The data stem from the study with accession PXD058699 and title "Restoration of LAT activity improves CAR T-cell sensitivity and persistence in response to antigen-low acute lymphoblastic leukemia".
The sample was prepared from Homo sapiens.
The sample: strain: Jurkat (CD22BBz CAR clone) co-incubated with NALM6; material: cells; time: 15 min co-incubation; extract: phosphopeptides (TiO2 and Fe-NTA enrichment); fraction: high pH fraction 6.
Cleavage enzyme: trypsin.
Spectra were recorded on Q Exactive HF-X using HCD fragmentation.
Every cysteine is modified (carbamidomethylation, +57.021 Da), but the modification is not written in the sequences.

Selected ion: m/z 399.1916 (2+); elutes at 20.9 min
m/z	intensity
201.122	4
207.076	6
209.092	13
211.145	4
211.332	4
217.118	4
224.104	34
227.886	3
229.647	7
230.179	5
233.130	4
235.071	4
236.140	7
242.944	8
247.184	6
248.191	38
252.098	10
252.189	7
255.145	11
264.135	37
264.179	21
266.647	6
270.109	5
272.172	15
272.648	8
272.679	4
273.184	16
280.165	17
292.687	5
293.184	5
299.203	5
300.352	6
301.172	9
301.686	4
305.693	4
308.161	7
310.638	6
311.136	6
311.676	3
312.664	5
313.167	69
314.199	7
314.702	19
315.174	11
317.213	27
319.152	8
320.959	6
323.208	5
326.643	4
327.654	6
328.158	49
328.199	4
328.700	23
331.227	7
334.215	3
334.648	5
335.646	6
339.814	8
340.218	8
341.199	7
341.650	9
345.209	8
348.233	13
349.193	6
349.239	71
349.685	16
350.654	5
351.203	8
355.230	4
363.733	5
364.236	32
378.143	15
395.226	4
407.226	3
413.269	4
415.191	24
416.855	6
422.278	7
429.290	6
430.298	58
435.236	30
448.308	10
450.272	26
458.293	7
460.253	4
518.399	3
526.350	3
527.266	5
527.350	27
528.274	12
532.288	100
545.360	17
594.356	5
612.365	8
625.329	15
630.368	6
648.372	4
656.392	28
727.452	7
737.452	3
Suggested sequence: DGPIS(+79.97)PK(+4.03)
Confidence: 0.99
Calculated monoisotopic mass: 796.3670 Da
Mass error: +2.1 ppm
Organism: Homo sapiens
Order not fixed by the main ion series: D1-G2, P6-K7
Assigned peaks:
- 248.19: y2
- 415.19: y3
- 528.27: y4
- 625.33: y5
- 313.17: y5^2
- 270.11: b3
- 230.18: y2-H2O
- 317.21: y3-H3PO4
- 430.30: y4-H3PO4
- 527.35: y5-H3PO4
- 264.18: y5-H3PO4^2
- 292.69: y6-H3PO4^2
- 252.10: b3-H2O
- 378.14: internal PIS(+79.97)